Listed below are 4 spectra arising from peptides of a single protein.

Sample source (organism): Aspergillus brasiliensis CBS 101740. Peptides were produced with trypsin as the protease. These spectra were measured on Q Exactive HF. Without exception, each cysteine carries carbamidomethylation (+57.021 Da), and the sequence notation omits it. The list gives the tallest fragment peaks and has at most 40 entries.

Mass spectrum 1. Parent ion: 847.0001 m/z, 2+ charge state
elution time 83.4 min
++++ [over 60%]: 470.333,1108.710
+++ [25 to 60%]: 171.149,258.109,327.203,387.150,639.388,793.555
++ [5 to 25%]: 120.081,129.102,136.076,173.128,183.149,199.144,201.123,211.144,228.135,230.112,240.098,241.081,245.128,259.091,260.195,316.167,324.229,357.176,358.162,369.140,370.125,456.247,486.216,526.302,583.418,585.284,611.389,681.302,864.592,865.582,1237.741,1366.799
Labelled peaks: [(120.08, "imm F"), (129.10, "y1-H2O"), (171.15, "a2"), (183.15, "PI-CO internal"), (199.14, "b2"), (211.14, "PI internal"), (228.14, "VQ internal"), (230.11, "QE-CO internal"), (240.10, "QE-H2O internal"), (241.08, "EE-H2O internal"), (245.13, "PF internal"), (258.11, "QE internal"), (259.09, "EE internal"), (260.20, "y2"), (316.17, "PFA internal"), (324.23, "PIL internal"), (327.20, "b3"), (357.18, "VQE internal"), (369.14, "QEE-H2O internal"), (387.15, "QEE internal"), (456.25, "b4"), (470.33, "y4"), (486.22, "VQEE internal"), (526.30, "PFAPI internal"), (583.42, "y5"), (585.28, "b5"), (639.39, "PFAPIL internal"), (793.56, "y7"), (864.59, "y8"), (1108.71, "y10"), (1366.80, "y12")]
Likeliest peptide: VVQEEPFAPILPLLK
Match probability: 99%

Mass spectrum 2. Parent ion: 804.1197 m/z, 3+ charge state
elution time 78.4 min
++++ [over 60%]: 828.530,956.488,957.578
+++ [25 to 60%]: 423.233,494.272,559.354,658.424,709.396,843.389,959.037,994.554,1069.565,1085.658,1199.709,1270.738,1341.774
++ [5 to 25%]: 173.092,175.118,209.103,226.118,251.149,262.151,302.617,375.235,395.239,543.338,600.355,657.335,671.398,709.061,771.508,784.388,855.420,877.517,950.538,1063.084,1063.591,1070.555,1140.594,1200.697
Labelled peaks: [(173.09, "b2"), (175.12, "y1"), (209.10, "HA internal"), (251.15, "IH internal"), (262.15, "y2"), (375.24, "y3"), (395.24, "a4"), (423.23, "b4"), (494.27, "b5"), (543.34, "y10++"), (559.35, "y5"), (600.36, "y11++"), (657.34, "b6"), (658.42, "y6"), (671.40, "y13++"), (709.06, "y20+++"), (709.40, "y20+++ iso1"), (771.51, "y7"), (828.53, "y8"), (843.39, "b8"), (877.52, "y17++"), (950.54, "y18-NH3++"), (956.49, "b9"), (957.58, "y9"), (959.04, "y18++"), (994.55, "y19++"), (1063.08, "y20++"), (1063.59, "y20++ iso1"), (1069.57, "b10"), (1085.66, "y10"), (1140.59, "b11"), (1199.71, "y11"), (1270.74, "y12"), (1341.77, "y13")]
Likeliest peptide: TAIHAYADLIAANKEGLVALLSR
Match probability: 99%

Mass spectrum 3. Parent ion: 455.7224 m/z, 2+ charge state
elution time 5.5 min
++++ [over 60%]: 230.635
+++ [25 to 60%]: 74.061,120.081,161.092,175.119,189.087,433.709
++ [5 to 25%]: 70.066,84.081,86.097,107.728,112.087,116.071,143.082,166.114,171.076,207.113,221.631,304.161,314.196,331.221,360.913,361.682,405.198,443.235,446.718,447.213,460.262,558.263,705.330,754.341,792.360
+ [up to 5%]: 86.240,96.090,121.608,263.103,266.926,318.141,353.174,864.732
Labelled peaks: [(74.06, "a1"), (112.09, "imm R-NH3"), (120.08, "imm F"), (161.09, "a2"), (171.08, "b2-H2O"), (175.12, "y1"), (189.09, "b2"), (263.10, "FD internal"), (314.20, "y2-NH3"), (318.14, "b3-H2O"), (331.22, "y2"), (361.68, "y5++"), (405.20, "y6++"), (443.24, "y3-NH3"), (446.72, "precursor-H2O++"), (447.21, "precursor-NH3++"), (460.26, "y3"), (558.26, "y4-NH3"), (705.33, "y5-NH3"), (792.36, "y6-NH3")]
Likeliest peptide: TSFDERR
Match probability: 95%

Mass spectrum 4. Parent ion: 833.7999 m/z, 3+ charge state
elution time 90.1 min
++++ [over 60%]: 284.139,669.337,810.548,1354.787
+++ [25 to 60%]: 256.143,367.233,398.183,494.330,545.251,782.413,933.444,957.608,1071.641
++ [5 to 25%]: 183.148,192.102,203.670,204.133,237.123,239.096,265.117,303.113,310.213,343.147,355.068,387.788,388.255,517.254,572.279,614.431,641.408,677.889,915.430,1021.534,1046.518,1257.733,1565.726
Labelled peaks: [(204.13, "y2"), (237.12, "a2"), (256.14, "PW-CO internal"), (265.12, "b2"), (284.14, "PW internal"), (303.11, "CAA internal"), (310.21, "IVP internal"), (367.23, "PIGV internal"), (388.26, "y4"), (398.18, "PWN internal"), (494.33, "PVLLA internal"), (545.25, "PWNF internal"), (614.43, "y6"), (677.89, "y12++"), (810.55, "y8"), (915.43, "b9-H2O"), (933.44, "b9"), (957.61, "y9"), (1046.52, "b10"), (1071.64, "y10"), (1257.73, "y11"), (1354.79, "y12")]
Likeliest peptide: YTPIGVCAAIVPWNFPVLLAIGK
Match probability: 99%

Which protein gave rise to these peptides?
aldehyde dehydrogenase (NAD(+)) (ASPBRDRAFT_50012, A0A1L9UZG1).

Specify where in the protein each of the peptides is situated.
TSFDERR (62-68), TAIHAYADLIAANKEGLVALLSR (69-91), YTPIGVCAAIVPWNFPVLLAIGK (136-158), VVQEEPFAPILPLLK (372-386).

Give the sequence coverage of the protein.
14% coverage, from 68 of 473 residues.